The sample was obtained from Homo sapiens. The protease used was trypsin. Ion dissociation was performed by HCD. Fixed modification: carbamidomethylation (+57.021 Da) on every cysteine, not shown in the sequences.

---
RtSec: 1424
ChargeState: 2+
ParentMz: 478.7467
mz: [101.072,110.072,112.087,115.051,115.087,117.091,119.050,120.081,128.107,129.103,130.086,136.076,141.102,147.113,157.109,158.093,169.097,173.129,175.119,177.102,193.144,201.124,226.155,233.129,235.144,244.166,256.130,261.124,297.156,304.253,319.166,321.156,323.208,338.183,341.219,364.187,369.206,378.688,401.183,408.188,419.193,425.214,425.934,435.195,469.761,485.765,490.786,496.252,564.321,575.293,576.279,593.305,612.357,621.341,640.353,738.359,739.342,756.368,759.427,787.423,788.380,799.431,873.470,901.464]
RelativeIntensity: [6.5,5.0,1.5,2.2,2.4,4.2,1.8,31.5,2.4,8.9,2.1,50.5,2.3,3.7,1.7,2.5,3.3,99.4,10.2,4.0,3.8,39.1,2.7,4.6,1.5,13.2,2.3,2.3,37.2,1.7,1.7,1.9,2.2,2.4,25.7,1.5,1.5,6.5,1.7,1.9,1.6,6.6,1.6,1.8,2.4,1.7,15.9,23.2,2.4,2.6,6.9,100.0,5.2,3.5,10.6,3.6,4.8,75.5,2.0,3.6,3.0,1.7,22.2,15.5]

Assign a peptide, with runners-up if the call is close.
#1 TVYPASYR: very strong

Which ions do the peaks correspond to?
112.087 imm R-NH3; 136.076 imm Y; 141.102 internal-PA-CO; 157.109 y1-H2O; 158.093 y1-NH3; 169.097 internal-PA; 173.129 a2; 175.119 y1; 201.124 b2; 233.129 internal-YP-CO; 256.130 internal-PAS; 261.124 internal-YP; 297.156 y5²⁺; 321.156 y2-NH3; 338.183 y2; 364.187 b3; 378.688 y6²⁺; 408.188 y3-NH3; 419.193 internal-YPAS; 425.214 y3; 496.252 y4; 575.293 y5-H2O; 576.279 y5-NH3; 593.305 y5; 738.359 y6-H2O; 739.342 y6-NH3; 756.368 y6

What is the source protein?
DNA replication factor Cdt1 (CDT1, Q9H211), residues 241 to 248.

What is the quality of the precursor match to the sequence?
The m/z calculates to 478.7454, so the error is +2.6 ppm.

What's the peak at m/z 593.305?
m/z 593.305 is identified as y5, representing the last 5 residues (PASYR), charge 1+.